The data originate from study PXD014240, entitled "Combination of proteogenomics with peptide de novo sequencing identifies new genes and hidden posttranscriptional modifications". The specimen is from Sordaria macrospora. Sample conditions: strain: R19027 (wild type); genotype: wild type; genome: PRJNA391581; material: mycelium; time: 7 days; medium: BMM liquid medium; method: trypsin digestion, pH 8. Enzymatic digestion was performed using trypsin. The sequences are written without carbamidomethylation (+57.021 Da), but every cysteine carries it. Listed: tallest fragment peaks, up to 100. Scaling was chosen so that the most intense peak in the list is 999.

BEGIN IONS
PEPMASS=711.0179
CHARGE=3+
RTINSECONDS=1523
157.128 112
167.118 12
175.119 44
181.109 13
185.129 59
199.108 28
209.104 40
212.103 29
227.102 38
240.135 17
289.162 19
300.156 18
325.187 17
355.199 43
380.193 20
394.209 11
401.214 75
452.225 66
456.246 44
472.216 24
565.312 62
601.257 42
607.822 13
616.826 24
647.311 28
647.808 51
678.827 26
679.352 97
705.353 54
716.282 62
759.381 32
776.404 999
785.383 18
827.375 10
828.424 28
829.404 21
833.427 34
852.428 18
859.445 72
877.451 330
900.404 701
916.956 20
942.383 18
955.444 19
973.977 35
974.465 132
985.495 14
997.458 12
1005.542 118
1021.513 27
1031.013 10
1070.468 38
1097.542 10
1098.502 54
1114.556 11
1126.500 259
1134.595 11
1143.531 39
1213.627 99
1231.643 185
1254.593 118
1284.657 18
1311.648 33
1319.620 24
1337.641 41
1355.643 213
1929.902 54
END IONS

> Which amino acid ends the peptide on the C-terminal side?
Arginine, symbol R.

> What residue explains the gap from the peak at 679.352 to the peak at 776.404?
Observed difference: 97.052. Matching residue: proline (P). Residue mass: 97.053.

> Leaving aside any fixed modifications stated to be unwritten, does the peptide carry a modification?
The answer is no.

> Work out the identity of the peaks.
y6: 776.40
b8: 900.40
y7: 877.45
b10: 1126.50
b12: 1355.64
y10: 1231.64
b11: 1254.59
y8: 1005.54
y10-H2O: 1213.63
y5: 679.35
y7-H2O: 859.45
y3: 452.23
y4: 565.31
b2: 185.13
y16-NH3: 1929.90
a10: 1098.50
y1: 175.12
internal PEKT: 456.25
internal PEK: 355.20
b12-H2O: 1337.64
internal PE: 227.10
y6-NH3: 759.38
internal PN: 212.10
internal TP: 199.11
internal DEAR: 472.22
y6-NH3++: 380.19
y2: 289.16
b7: 785.38
b3: 300.16
internal PNI: 325.19
b2-H2O: 167.12
b9: 997.46
y9: 1134.60

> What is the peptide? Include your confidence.
ALDEAREDPEKTPNIYNR
Conf.: confident

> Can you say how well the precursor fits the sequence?
Calculated m/z 711.0187 implies an error of -1.1 ppm.

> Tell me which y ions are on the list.
y1, y2, y3, y4, y5, y6, y7, y8, y9 and y10.

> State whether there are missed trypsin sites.
2 found, after R6 and K11.

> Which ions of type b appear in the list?
b2, b3, b7, b8, b9, b10, b11 and b12.